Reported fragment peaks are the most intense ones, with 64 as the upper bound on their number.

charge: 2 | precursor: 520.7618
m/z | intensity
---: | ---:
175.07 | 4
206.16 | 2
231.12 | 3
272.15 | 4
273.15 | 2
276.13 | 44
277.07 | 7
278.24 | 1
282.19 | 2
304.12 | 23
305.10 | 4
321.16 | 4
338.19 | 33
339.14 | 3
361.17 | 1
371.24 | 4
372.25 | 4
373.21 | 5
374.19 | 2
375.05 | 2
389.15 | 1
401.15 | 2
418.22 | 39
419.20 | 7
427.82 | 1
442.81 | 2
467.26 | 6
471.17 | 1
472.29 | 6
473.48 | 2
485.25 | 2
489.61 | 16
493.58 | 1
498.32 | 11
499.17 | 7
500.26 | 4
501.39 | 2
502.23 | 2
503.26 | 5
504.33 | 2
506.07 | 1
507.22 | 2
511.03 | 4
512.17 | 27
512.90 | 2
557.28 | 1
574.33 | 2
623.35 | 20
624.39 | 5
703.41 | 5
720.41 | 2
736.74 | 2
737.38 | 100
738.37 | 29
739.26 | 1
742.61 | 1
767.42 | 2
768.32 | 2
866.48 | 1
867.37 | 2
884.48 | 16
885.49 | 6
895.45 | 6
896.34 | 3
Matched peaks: 175.07 -> y1, 276.13 -> a2, 304.12 -> b2, 321.16 -> y2-NH3, 338.19 -> y2, 418.22 -> b3, 419.20 -> b3 iso1, 467.26 -> y3, 574.33 -> b5, 623.35 -> y5, 624.39 -> y5 iso1, 703.41 -> b6, 737.38 -> y6, 738.37 -> y6 iso1, 884.48 -> y7, 885.49 -> y7 iso1
Peptide: [Carbamidomethyl]-VFNVGEYR, 85%
Calculated monoisotopic mass: 1039.5087 Da
Explained intensity: 67%
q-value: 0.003
From protein: 6-phosphofructo-2-kinase/fructose-2, 6-biphosphatase 3 splice variant 2 (Pfkfb3, A7UAK5)
Position in protein: 68-75

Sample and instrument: Species: Mus musculus. Experimental condition: strain: Neuro2A; material: cells; extract: FLAG immunoprecipitate. The peptides come from proteins digested with trypsin. MS used: LTQ Orbitrap. Fragment masses are of low resolution, good to about 0.5 m/z.